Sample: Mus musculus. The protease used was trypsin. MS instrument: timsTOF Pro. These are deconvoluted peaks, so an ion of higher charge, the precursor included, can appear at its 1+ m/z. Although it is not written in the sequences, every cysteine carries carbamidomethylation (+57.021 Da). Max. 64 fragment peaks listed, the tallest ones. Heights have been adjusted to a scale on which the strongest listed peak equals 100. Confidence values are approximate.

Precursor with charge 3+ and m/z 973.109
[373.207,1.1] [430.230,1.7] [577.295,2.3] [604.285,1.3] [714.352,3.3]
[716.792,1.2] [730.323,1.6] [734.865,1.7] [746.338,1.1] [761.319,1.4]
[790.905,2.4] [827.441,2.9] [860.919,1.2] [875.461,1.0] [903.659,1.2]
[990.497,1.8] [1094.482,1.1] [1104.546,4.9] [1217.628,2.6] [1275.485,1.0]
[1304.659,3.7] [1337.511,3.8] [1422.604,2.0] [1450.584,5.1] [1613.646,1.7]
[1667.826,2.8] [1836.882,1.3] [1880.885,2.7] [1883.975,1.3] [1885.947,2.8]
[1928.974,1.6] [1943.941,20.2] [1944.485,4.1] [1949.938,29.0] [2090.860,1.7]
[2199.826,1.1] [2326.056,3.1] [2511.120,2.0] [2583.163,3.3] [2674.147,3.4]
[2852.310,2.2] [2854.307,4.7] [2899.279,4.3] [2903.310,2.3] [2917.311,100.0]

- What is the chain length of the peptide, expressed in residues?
  It has 24 residues.

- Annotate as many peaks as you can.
  373.21  y3 +EPK
430.23  y4 +G
577.30  y5 +F
714.35  y6 +H
827.44  y7 +L
990.50  y8 +Y
1104.55  y9 +N
1217.63  y10 +I
1304.66  y11 +S
790.91  y13^2 +LY
1094.48  y18^2
2511.12  y20 +WH
730.32  b6
1337.51  b11
1450.58  b12 +L
1613.65  b13 +Y
2090.86  b17
2674.15  b22
716.79  b12-H2O^2
2917.31  precursor

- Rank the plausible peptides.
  {"TSFAWHTEDM[+15.9949]DLYSINYLHFGEPK": 0.99}

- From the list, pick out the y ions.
  y3, y4, y5, y6, y7, y8, y9, y10, y11, y13, y18 and y20.

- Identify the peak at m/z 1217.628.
  What appears at m/z 1217.628 is y10, namely the last 10 residues (INYLHFGEPK), charge 1+.

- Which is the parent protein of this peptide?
  Lysine-specific demethylase 4A (Kdm4a, Q8BW72), residues 183 to 206.

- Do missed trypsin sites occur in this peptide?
  No, none.